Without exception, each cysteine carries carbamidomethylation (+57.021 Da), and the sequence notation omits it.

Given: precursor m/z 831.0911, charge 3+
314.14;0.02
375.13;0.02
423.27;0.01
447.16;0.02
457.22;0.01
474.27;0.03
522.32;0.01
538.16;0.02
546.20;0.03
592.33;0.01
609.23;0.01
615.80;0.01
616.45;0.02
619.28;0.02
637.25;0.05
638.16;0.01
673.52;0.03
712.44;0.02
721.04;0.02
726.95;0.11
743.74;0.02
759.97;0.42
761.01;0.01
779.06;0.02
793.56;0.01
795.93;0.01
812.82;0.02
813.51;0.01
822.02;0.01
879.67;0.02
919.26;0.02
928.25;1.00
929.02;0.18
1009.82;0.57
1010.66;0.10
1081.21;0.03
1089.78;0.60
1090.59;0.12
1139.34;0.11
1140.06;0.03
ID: DVVCYPNSAAAIPDATLRDTLTK
Certainty: strong
PTMs: only the fixed ones
Calculated monoisotopic mass: 2490.2424 Da
Error: +3.6 ppm
Explained intensity: 78%
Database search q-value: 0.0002
From protein: Hydrophilic compounds import ATP-binding/permease protein BacA (bacA, P9WQI9)
Stretches of unproven order: D1-V2, N7-K23
Explained peaks:
314.14  b3
637.25  b5
638.16  b5 M+1
673.52  y19^3
726.95  y20^3
759.97  y21^3
879.67  y17^2
928.25  y18^2
1009.82  y19^2
1089.78  y20^2
1139.34  y21^2

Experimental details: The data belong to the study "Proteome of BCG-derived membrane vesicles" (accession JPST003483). The sample originates from Mycobacterium tuberculosis variant bovis BCG. Enzyme: trypsin. Acquisition was done on LTQ Orbitrap Velos Pro. Fragment m/z values are accurate only to about 0.5.